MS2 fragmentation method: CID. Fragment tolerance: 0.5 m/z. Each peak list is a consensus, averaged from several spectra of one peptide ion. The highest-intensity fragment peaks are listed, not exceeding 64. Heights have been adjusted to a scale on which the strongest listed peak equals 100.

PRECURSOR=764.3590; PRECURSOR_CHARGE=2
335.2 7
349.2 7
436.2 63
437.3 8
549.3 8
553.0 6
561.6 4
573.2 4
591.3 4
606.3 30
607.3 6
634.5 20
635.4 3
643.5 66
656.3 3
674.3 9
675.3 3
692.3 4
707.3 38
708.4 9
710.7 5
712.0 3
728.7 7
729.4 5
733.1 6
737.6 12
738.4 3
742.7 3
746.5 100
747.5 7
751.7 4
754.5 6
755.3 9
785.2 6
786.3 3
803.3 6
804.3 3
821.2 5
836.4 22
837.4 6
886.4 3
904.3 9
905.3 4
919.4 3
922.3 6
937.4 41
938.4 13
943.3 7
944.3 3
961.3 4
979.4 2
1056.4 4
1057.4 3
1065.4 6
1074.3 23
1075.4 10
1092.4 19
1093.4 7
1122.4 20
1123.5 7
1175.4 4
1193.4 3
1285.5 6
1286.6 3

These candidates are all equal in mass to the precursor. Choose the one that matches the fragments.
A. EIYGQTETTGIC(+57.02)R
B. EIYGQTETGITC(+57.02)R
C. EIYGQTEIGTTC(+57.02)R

Result: B, EIYGQTETGITC(+57.02)R. How many b and y ions match? 15 for A, 19 for B and 15 for C.

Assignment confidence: secure
Assigned peaks: {"335.2": "y2", "436.2": "y3", "549.3": "y4", "606.3": "y5", "707.3": "y6", "836.4": "y7", "937.4": "y8", "1065.4": "y9", "1122.4": "y10", "1285.5": "y11", "643.5": "y11^2", "591.3": "b5", "692.3": "b6", "922.3": "b8", "979.4": "b9", "1092.4": "b10", "919.4": "y8-H2O", "634.5": "y11-H2O^2", "573.2": "b5-H2O", "674.3": "b6-H2O", "803.3": "b7-H2O", "904.3": "b8-H2O", "755.3": "precursor-H2O^2", "437.3": "y3 13C", "607.3": "y5 13C", "708.4": "y6 13C", "837.4": "y7 13C", "938.4": "y8 13C", "1093.4": "b10 13C", "1123.5": "y10 13C", "1286.6": "y11 13C"}